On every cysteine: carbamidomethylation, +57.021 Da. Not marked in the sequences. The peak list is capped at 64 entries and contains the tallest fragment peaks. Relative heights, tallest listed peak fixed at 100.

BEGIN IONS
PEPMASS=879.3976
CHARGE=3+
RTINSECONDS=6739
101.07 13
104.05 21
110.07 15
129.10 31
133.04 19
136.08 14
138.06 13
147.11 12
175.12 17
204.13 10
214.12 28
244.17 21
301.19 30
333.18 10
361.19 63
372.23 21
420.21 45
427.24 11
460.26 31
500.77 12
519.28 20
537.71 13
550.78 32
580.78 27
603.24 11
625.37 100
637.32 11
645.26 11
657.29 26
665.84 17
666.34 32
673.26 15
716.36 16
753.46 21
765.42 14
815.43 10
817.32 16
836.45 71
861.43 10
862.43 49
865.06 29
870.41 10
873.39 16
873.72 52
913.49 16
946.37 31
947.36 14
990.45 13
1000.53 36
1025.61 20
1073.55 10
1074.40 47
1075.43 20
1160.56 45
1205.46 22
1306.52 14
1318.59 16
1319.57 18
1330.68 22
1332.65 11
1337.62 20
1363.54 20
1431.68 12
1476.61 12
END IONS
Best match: (carb)-GAVRDDCEQMTGLCSCKPGVAGPK (99%)
Modifications: carbamylation on the N-terminus | Chemical formula: C104H174N34O38S4 | Share of listed intensity explained: 53% | Organism: Homo sapiens | Precursor neutral mass: 2635.171 Da | Residues the ladder does not order: G1-R4, P18-V20
Annotated peaks:
* 101.07 = imm(Q)
* 104.05 = imm(M)
* 129.10 = y1-H2O
* 133.04 = imm(C(cam))
* 147.11 = y1
* 244.17 = y2
* 301.19 = y3
* 372.23 = y4
* 427.24 = b4
* 500.77 = y10++
* 537.71 = b9++
* 580.78 = y11++
* 603.24 = b10++
* 625.37 = y7
* 637.32 = y12++
* 645.26 = b11-NH3++
* 657.29 = b6
* 665.84 = y13++
* 673.26 = b12-H2O++
* 716.36 = y14++
* 753.46 = y8
* 817.32 = b7
* 873.39 = precursor-H2O+++
* 873.72 = precursor-NH3+++
* 913.49 = y9
* 946.37 = b8
* 990.45 = y18++
* 1000.53 = y10
* 1160.56 = y11
* 1205.46 = b10
* 1306.52 = b11
* 1318.59 = precursor++
* 1330.68 = y13
* 1363.54 = b12
* 1476.61 = b13

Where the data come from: Origin (species): Homo sapiens. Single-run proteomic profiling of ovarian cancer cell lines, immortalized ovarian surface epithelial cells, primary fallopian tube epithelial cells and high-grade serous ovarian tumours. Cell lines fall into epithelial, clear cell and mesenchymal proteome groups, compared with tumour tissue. Sample conditions: material: cell line; strain: KURAMOCHI. Ions fragmented via HCD.